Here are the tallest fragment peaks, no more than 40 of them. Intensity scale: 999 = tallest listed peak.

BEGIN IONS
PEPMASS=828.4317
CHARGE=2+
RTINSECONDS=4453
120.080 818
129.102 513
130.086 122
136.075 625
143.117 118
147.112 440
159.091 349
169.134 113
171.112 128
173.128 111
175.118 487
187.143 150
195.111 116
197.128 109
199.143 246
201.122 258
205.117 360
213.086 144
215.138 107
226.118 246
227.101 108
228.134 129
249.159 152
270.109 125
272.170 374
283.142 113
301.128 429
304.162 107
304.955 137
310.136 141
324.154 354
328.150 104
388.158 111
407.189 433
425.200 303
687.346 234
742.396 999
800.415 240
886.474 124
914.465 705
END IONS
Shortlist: {"YHSVSLLNPPETLSV": "90%"}
Mods: none | Monoisotopic mass: 1654.8566 Da | Protein's organism: Mus musculus | Order not shown by the fragments: Y1-H2, V4-L6, P9-L13, S14-V15
Assigned peaks: 136.075 immonium Y, 205.117 y2, 301.128 b2, 310.136 int(PET-H2O), 324.154 int(PPE), 328.150 int(PET), 388.158 b3, 425.200 int(PPET), 687.346 b6, 742.396 y7, 800.415 b7, 886.474 a8, 914.465 b8

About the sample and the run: The sample was prepared from Mus musculus. Conditions of this sample: material: male germ cells; fraction: fraction 3. Digestion of the proteins employed trypsin. Run on Q Exactive HF, fragmented with HCD.